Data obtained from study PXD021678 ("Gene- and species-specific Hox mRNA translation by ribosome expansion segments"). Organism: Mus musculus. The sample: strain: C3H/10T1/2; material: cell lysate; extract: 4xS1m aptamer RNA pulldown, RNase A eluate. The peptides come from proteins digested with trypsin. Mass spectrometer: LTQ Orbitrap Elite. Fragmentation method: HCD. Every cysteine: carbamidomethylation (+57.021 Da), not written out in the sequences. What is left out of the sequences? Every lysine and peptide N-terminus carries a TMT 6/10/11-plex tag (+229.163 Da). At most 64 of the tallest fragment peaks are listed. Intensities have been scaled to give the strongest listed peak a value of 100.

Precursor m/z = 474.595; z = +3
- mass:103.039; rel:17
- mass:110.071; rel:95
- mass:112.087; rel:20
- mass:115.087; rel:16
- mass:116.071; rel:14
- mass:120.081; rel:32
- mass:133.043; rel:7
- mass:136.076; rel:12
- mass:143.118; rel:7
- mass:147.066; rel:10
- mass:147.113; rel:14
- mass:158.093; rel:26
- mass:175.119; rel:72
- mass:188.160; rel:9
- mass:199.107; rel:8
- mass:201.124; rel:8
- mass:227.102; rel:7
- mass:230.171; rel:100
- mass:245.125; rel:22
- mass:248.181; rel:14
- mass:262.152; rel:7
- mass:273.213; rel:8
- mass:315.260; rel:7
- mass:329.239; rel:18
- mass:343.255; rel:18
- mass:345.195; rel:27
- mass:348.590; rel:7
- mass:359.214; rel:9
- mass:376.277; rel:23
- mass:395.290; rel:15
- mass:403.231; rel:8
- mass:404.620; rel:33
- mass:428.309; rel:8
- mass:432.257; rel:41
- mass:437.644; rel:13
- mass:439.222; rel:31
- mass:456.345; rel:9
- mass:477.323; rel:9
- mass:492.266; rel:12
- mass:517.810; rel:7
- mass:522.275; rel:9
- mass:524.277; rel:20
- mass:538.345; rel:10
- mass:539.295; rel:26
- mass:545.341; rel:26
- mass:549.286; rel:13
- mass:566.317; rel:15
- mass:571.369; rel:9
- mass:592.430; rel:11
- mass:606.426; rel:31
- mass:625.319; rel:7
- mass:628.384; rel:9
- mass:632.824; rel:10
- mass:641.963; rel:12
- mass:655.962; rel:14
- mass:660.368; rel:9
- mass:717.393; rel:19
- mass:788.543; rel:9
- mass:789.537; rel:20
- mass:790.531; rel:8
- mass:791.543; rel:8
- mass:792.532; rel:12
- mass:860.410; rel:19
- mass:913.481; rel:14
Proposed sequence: DFGRGDIGLSR
Estimated probability: 99%
Formula: C58[13C]4H101N18[15N]O19; Theoretical neutral mass: 1420.7626 Da; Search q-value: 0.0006; Protein: Myelin expression factor 2 (Myef2, Q8C854); Protein's organism: Mus musculus; Observed mass: 1420.763 Da
Fragment annotation: y1 +R at 175.119; y2 +S at 262.152; y4 +GL at 432.257; y5 +I at 545.341; y6 +D at 660.368; y7 +G at 717.393; y10++ +FGR at 539.295; b1 +D at 345.195; b2 +F at 492.266; b3 +G at 549.286; b6++ +RGD at 439.222; b8++ +IG at 524.277; y1-NH3 at 158.093; y2-NH3 at 245.125; y9-NH3 at 913.481; b6-NH3 at 860.410; immonium R-NH3 at 112.087; immonium F at 120.081; whole tag at 230.171